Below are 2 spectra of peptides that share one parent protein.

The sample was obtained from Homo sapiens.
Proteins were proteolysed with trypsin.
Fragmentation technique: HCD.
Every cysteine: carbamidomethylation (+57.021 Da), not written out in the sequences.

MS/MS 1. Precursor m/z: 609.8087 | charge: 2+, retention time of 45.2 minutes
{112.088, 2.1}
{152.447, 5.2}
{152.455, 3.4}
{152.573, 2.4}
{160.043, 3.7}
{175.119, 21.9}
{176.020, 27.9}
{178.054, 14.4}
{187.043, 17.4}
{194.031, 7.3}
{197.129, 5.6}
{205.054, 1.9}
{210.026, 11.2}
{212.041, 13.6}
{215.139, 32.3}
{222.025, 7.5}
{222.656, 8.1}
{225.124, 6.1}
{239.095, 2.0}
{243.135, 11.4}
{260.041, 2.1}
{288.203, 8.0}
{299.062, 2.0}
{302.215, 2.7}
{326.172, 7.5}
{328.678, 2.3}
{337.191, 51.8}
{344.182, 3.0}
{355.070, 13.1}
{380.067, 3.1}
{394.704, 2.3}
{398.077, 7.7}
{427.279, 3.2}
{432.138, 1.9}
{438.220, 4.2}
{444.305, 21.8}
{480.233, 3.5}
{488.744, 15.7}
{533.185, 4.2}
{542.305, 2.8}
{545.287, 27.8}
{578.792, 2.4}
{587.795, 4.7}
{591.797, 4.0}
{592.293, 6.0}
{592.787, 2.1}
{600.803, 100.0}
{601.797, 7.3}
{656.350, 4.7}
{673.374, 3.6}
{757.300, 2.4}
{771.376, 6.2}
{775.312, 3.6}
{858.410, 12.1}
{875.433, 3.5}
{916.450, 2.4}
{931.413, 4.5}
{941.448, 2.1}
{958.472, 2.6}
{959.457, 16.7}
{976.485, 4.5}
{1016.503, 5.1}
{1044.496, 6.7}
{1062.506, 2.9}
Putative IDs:
#1 ELTSDNDRLR - near certain, 99%
Labelled peaks: y1 at 175.119; y2 at 288.203; y3 at 444.305; y5 at 673.374; y5^2+ at 337.191; y6^2+ at 394.704; y7 at 875.433; y7^2+ at 438.220; y8 at 976.485; y8^2+ at 488.744; y9^2+ at 545.287; b2 at 243.135; b3 at 344.182; b7 at 775.312; b8 at 931.413; b9 at 1044.496; y3-NH3 at 427.279; y4-NH3 at 542.305; y5-NH3 at 656.350; y5-NH3^2+ at 328.678; y6-NH3 at 771.376; y7-NH3 at 858.410; y8-H2O at 958.472; y8-NH3 at 959.457; y8-NH3^2+ at 480.233; b2-H2O at 225.124; b3-H2O at 326.172; b7-H2O at 757.300; a2 at 215.139; a9 at 1016.503; parent-H2O^2+ at 600.803; int SDND at 432.138; immonium R-NH3 at 112.088

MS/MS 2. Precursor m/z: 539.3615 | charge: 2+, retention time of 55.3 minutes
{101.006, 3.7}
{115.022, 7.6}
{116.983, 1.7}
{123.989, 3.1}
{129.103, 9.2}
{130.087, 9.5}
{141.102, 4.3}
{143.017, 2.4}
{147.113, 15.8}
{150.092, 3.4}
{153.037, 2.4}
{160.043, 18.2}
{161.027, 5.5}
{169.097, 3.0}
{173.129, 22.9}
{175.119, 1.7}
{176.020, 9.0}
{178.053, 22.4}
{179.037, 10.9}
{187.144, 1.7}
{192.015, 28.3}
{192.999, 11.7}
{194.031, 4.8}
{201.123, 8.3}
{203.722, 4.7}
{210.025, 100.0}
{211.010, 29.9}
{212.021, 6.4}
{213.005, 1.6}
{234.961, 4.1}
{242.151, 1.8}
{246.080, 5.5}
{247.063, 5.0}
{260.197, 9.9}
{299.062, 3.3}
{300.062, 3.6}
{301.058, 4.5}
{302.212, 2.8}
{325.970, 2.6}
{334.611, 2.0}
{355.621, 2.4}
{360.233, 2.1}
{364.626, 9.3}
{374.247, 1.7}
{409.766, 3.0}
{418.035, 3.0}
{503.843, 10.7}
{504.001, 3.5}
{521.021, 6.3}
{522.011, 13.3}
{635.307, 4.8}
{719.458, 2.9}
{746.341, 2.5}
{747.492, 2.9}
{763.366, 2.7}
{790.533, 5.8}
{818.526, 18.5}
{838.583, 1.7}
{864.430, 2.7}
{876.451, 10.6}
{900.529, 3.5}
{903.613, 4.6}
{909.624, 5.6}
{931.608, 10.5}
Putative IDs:
#1 APALRPLVIK - near certain, 99%
Labelled peaks: y1 at 147.113; y2 at 260.197; y7 at 838.583; y8 at 909.624; y9^2+ at 503.843; b2 at 169.097; b7 at 719.458; b7^2+ at 360.233; b8 at 818.526; b8^2+ at 409.766; b9 at 931.608; y1-H2O at 129.103; y1-NH3 at 130.087; a2 at 141.102; a8 at 790.533; a9 at 903.613

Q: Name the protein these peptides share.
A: CCAAT/enhancer-binding protein alpha (CEBPA, P49715).

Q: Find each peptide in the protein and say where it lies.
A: APALRPLVIK (152-161), ELTSDNDRLR (316-325).

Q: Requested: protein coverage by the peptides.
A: Together they cover 20 out of 358 residues (6%).